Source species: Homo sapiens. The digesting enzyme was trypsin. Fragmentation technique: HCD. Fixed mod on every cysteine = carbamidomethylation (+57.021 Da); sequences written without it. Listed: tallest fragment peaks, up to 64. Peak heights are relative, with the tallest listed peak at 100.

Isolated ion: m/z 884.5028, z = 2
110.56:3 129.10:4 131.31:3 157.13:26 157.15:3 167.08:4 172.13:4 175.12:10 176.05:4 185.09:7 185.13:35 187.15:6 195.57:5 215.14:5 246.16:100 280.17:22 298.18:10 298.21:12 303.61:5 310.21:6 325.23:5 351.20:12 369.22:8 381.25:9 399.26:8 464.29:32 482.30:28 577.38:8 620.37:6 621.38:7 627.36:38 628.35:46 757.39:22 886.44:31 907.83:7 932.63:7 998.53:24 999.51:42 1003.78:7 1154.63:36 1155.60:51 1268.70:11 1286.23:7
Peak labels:
y2 246.16
y11 1155.60
y6 628.35
y9 999.51
b2 185.13
y8 886.44
b5-18 482.30
a2 157.13
y7 757.39
b3 298.21
y12 1268.70
y1 175.12
b4-18 381.25
b4 399.26
int(LT-28) 187.15
int(LT) 215.14
First choice: AILTTIGVLEEPLGN(+0.98)AR
Estimated probability: 0.99
Other contenders: none
Mods: deamidation on N15
Elemental formula: C78H134N20O26
Calculated mass: 1766.9778 Da
Mass error: +7.5 ppm
Backbone bonds with an ion: 11 of 16
Observed mass: 1766.991 Da
Order not shown by the fragments: A1-I2, G7-V8, P12-N15